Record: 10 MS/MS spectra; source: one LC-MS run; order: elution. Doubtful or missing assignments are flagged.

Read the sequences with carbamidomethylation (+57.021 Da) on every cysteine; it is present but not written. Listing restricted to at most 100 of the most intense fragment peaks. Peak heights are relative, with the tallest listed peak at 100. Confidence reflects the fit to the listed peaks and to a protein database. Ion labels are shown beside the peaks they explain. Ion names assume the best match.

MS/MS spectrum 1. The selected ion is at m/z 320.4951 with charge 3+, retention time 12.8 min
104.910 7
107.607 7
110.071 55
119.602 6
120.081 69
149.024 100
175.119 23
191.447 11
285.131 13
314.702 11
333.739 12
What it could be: not identified
Observed mass: 958.463 Da

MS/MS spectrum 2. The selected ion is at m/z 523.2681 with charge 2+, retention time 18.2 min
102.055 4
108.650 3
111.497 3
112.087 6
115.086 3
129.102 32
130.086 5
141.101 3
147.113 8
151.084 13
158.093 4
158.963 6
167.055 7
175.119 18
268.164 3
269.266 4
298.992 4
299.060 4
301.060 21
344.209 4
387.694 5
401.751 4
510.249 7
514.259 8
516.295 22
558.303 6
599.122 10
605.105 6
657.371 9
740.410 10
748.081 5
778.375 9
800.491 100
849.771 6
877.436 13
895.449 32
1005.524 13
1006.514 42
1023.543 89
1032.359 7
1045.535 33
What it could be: no confident match
Observed mass: 1044.522 Da

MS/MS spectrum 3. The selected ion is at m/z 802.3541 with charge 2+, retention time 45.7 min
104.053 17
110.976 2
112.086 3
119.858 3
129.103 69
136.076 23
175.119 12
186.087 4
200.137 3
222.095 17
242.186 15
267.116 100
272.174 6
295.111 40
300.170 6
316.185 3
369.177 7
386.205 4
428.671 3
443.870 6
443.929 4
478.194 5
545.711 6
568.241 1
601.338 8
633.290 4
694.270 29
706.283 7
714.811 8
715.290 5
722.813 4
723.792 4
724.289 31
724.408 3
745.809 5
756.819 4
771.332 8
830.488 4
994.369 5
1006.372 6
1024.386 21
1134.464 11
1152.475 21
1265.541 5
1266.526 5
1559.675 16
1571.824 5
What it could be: no peptide assigned
Observed mass: 1602.694 Da

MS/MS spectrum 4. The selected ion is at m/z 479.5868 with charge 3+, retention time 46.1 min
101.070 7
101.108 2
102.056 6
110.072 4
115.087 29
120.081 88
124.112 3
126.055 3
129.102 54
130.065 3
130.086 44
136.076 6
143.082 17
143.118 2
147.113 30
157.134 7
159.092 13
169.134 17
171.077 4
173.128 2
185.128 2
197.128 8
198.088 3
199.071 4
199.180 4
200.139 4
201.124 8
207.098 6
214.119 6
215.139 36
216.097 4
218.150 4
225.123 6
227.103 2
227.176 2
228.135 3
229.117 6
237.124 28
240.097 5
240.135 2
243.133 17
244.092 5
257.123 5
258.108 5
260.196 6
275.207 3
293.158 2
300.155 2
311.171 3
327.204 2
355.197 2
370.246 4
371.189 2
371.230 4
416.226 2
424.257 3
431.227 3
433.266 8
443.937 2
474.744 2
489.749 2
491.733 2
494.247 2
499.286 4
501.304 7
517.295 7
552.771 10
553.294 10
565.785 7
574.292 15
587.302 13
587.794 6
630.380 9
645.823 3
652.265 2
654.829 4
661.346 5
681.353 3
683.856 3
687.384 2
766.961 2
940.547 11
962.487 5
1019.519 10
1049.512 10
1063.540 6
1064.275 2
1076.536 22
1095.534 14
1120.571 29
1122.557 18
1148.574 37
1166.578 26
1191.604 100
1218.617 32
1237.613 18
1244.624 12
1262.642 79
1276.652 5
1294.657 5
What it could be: none found
Observed mass: 1435.739 Da

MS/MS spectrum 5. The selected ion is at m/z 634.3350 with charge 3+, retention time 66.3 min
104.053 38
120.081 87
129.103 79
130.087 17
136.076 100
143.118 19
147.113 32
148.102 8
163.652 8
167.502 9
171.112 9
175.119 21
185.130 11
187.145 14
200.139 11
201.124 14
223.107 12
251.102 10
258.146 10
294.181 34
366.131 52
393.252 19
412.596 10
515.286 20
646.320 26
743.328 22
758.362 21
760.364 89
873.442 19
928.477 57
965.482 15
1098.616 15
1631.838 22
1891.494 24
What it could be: no confident match
Observed mass: 1899.983 Da
Some peaks fit a peptide that may have been co-isolated: KVESAMNLVGLSYDVFK (3+), giving y1 = 147.113; y2 = 294.181; y3 = 393.252; b5 = 515.286; b6 = 646.320; b7 = 760.364; y8 = 928.477

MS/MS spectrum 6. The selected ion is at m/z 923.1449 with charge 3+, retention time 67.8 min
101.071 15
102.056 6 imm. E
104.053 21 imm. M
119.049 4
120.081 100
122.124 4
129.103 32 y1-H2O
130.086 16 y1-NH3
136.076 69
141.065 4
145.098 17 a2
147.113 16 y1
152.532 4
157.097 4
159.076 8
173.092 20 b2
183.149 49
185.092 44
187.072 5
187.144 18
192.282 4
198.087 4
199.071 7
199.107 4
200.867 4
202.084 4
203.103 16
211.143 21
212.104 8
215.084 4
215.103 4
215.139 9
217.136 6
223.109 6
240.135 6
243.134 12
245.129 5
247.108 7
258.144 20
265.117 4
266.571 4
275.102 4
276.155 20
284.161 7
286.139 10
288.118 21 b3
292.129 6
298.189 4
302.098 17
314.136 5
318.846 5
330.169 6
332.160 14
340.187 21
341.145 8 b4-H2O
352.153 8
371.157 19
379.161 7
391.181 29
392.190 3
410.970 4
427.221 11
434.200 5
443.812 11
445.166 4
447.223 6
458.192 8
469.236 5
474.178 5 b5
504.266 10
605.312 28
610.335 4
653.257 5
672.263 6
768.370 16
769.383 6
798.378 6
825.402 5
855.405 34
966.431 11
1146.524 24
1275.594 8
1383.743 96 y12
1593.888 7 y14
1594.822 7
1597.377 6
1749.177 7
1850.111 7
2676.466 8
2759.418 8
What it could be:
* TADADVVMIGSNPLPNEVIENAEKLK	60%
* anything else	40%
Observed mass: 2766.413 Da
Another precursor seems to contribute: TTFPIESPTGDMTLEYQSYTLDEK (3+), giving b2 = 203.103; y2 = 276.155; y3 = 391.181; b4 = 447.223; y4 = 504.266; y5 = 605.312; y7 = 855.405; b11 = 1146.524

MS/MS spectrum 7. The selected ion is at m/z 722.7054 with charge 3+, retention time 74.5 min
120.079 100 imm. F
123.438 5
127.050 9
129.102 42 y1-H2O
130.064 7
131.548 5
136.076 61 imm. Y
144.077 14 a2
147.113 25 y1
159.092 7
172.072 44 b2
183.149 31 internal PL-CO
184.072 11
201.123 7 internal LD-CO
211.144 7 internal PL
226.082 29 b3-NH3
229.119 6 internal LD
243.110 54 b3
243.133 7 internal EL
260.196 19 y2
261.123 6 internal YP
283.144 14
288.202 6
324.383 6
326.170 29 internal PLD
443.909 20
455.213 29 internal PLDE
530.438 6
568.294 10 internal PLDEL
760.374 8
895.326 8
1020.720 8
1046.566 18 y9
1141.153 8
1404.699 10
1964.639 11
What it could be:
* NGAFYPLDELLETEAKDLK	90%
PTMs: none | Chemical formula: C98H152N22O33 | Observed mass: 2165.094 Da

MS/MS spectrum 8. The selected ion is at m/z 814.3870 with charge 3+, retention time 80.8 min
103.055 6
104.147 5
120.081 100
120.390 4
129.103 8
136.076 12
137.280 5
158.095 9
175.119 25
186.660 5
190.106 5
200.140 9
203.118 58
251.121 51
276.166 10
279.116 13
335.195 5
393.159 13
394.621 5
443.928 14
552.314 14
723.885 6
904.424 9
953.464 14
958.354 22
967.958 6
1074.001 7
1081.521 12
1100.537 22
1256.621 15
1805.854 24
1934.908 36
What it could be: no confident match
Observed mass: 2440.139 Da

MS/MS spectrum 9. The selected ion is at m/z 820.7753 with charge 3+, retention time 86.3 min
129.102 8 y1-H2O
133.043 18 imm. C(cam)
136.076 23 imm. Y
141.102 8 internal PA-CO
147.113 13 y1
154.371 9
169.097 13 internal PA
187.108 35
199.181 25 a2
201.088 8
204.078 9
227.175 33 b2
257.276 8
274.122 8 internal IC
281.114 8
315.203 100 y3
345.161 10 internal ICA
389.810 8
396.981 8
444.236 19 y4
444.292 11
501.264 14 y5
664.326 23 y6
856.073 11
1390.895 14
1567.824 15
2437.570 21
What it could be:
* ILASLGLDNDTIICALLYGEPAK	90%
PTMs: only the fixed ones | Chemical formula: C110H182N26O35S | Observed mass: 2459.304 Da

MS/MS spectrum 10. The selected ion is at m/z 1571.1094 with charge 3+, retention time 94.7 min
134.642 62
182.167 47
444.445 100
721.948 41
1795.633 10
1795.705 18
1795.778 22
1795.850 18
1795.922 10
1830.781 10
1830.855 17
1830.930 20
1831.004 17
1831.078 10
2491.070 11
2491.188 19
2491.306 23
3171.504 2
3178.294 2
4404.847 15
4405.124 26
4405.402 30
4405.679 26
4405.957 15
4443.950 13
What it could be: no peptide assigned
Observed mass: 4710.306 Da

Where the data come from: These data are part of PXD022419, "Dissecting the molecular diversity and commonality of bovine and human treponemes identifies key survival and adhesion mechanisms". Enzymatic digestion was performed using trypsin. Data acquired on Q Exactive.